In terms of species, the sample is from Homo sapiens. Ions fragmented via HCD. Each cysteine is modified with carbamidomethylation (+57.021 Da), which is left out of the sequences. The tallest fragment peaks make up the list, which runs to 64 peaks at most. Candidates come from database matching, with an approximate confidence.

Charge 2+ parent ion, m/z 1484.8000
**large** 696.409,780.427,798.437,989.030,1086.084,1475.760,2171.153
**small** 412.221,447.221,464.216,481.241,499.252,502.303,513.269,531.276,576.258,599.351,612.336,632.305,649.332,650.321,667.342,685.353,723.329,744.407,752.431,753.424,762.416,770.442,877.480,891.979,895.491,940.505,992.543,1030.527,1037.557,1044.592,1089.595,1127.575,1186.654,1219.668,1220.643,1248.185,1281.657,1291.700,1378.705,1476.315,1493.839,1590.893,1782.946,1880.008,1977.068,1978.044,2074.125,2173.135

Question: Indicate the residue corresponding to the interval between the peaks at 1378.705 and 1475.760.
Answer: Delta = 97.055; match: proline (P) (residue mass 97.053).

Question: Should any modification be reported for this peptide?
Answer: No, nothing to report.

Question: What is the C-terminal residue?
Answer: K, lysine.

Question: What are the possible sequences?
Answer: SVLSSGPGLPPPPPPLPPPGPPPLFENEGK
Posterior probability: 99%

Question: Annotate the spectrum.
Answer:
447.221 → y(4)
502.303 → int(PPPPL)
513.269 → b(6)-18
531.276 → b(6)
576.258 → y(5)
667.342 → b(8)-18
685.353 → b(8)
723.329 → y(6)
770.442 → a(9)
780.427 → b(9)-18
798.437 → b(9)
877.480 → b(10)-18
891.979 → y(17)^2
895.491 → b(10)
940.505 → y(18)^2
989.030 → y(19)^2
992.543 → b(11)
1030.527 → y(9)
1037.557 → y(20)^2
1086.084 → y(21)^2
1089.595 → b(12)
1127.575 → y(10)
1186.654 → b(13)
1219.668 → y(24)^2
1248.185 → y(25)^2
1281.657 → y(12)
1291.700 → y(26)^2
1378.705 → y(13)
1475.760 → y(14)
1493.839 → b(16)
1590.893 → b(17)
1782.946 → y(17)
1880.008 → y(18)
1977.068 → y(19)
2074.125 → y(20)
2171.153 → y(21)

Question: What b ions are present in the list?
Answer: b6, b8, b9, b10, b11, b12, b13, b16 and b17.

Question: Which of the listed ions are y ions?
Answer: y4, y5, y6, y9, y10, y12, y13, y14, y17, y18, y19, y20, y21, y24, y25 and y26.